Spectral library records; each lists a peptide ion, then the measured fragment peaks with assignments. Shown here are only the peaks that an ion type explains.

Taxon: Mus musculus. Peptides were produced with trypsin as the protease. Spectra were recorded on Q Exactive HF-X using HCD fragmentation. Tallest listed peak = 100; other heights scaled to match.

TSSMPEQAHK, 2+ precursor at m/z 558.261
MZ=709.363|INT=100 y6
MZ=258.108|INT=62 b3-H2O
MZ=129.102|INT=61 y1-H2O
MZ=84.081|INT=55 immonium K-NH3
MZ=189.087|INT=45 b2
MZ=161.092|INT=30 a2
MZ=276.119|INT=18 b3
MZ=927.435|INT=18 y8
MZ=147.113|INT=14 y1
MZ=483.272|INT=14 y4
MZ=284.173|INT=13 y2
Confidence: very high

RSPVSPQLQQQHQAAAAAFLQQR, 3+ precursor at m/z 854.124
MZ=1046.573|INT=100 y10
MZ=848.446|INT=82 y15^2+
MZ=975.535|INT=73 y9
MZ=757.894|INT=70 b13^2+
MZ=1174.633|INT=69 y11
MZ=1249.671|INT=55 b11
MZ=793.416|INT=53 b14^2+
MZ=904.492|INT=51 y8
MZ=833.462|INT=44 y7
MZ=1311.684|INT=36 y12
MZ=693.862|INT=36 b12^2+
MZ=527.294|INT=34 b5
MZ=829.433|INT=32 b15^2+ iso1
MZ=762.425|INT=30 y6
MZ=1121.609|INT=29 b10
MZ=656.350|INT=28 y12^2+
MZ=865.483|INT=27 b8
MZ=828.929|INT=25 b15^2+
MZ=752.399|INT=23 b7
MZ=899.965|INT=22 b17^2+
MZ=848.115|INT=22 p-H2O^3+
MZ=993.548|INT=21 b9
MZ=864.451|INT=20 b16^2+
MZ=935.489|INT=18 b18^2+
MZ=1017.528|INT=18 y18^2+
MZ=440.261|INT=15 b4
MZ=691.386|INT=15 y5
MZ=1386.725|INT=14 b12
MZ=749.885|INT=13 b13-NH3^2+ iso1
MZ=1221.669|INT=12 a11
MZ=544.320|INT=12 y4
MZ=431.236|INT=11 y3
MZ=784.911|INT=11 b14-NH3^2+
MZ=749.384|INT=10 b13-NH3^2+
MZ=685.362|INT=9 b12-NH3^2+
MZ=266.124|INT=9 int. QH
MZ=303.178|INT=6 y2
Confidence: very high

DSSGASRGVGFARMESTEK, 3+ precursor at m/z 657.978
MZ=913.410|INT=100 b18^2+
MZ=619.635|INT=51 y18^3+
MZ=147.112|INT=44 y1
MZ=651.973|INT=40 p-H2O^3+
MZ=885.432|INT=32 y17^2+
MZ=848.891|INT=27 b17^2+
MZ=175.071|INT=24 a2
MZ=841.914|INT=19 y16^2+
MZ=258.143|INT=19 y2-H2O
MZ=839.889|INT=18 b17-H2O^2+
MZ=754.847|INT=18 b15^2+
MZ=203.066|INT=13 b2
MZ=276.155|INT=12 y2
MZ=876.917|INT=11 y17-NH3^2+
MZ=833.404|INT=10 y16-NH3^2+
MZ=904.401|INT=9 b18-H2O^2+
MZ=464.235|INT=9 y4
MZ=590.956|INT=7 y17^3+ iso1
MZ=272.086|INT=7 b3-H2O
MZ=625.306|INT=7 b13^2+ iso1
MZ=624.808|INT=7 b13^2+
MZ=769.871|INT=7 y14-NH3^2+ iso1
MZ=769.372|INT=6 y14-NH3^2+
MZ=590.622|INT=6 y17^3+
MZ=804.893|INT=6 y15-NH3^2+
MZ=817.372|INT=5 b9
MZ=185.056|INT=5 b2-H2O
MZ=329.108|INT=5 b4-H2O
MZ=578.274|INT=5 y10^2+
MZ=661.285|INT=4 b7
MZ=804.396|INT=4 y15-H2O^2+
MZ=647.320|INT=4 y12-H2O^2+
MZ=768.872|INT=4 y14-H2O^2+
MZ=876.416|INT=4 y17-H2O^2+
MZ=928.947|INT=4 y18^2+
MZ=724.318|INT=3 y6
MZ=593.274|INT=3 y5
MZ=656.326|INT=3 y12^2+
MZ=216.097|INT=3 int. SGA
Confidence: very high